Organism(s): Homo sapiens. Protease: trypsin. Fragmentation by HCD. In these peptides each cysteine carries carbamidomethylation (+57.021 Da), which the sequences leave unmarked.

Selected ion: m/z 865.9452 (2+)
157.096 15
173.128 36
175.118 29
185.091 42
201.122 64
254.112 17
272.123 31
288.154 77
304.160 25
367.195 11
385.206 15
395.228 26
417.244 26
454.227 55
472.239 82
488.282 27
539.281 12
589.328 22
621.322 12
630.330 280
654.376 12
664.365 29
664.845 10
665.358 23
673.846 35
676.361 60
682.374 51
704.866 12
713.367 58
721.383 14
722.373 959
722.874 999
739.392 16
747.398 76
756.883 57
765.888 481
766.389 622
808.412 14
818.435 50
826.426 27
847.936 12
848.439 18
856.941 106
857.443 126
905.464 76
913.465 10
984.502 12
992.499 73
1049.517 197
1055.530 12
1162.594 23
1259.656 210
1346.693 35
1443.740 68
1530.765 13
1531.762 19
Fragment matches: y1 +R (175.118), y2 +E (304.160), y3 +L (417.244), y4 +A (488.282), y5 +T (589.328), y6 +S (676.361), y7 +A (747.398), y8 +A (818.435), y9 +S (905.464), y10 +S (992.499), y11 +G (1049.517), y12 +L (1162.594), y13 +P (1259.656), y13^2 (630.330), y14 +S (1346.693), y14^2 (673.846), y15 +P (1443.740), y15^2 (722.373), y16 +S (1530.765), y16^2 (765.888), b2 +SL (201.122), b3 +S (288.154), b4 +P (385.206), b5 +S (472.239), b7 +PL (682.374), b8 +G (739.392), b9 +S (826.426), b10 +S (913.465), b11 +A (984.502), b12 +A (1055.530), y13-H2O^2 (621.322), y14-H2O^2 (664.845), y15-H2O^2 (713.367), y16-H2O^2 (756.883), b4-H2O (367.195), b5-H2O (454.227), b7-H2O (664.365), b8-H2O (721.383), b9-H2O (808.412), a2 (173.128), a7 (654.376), p-H2O^2 (856.941), internal SP-CO (157.096), internal SP (185.091), internal SPS-H2O (254.112), internal SPS (272.123), internal PSPL (395.228), internal PSPLGS (539.281), y15^2 M+1 (722.874), y16^2 M+1 (766.389), p-H2O^2 M+1 (857.443), y16 M+1 (1531.762)
Top candidate: SLSPSPLGSSAASTALER (prob. 0.99)
Molecular formula: C72H123N21O28
Theoretical neutral mass: 1729.8846 Da
Explained intensity: 99%
From protein: F-BAR domain only protein 1 (FCHO1, O14526)
Taxon: Homo sapiens
Observed mass: 1729.876 Da
Order not fixed by the main ion series: S1-L2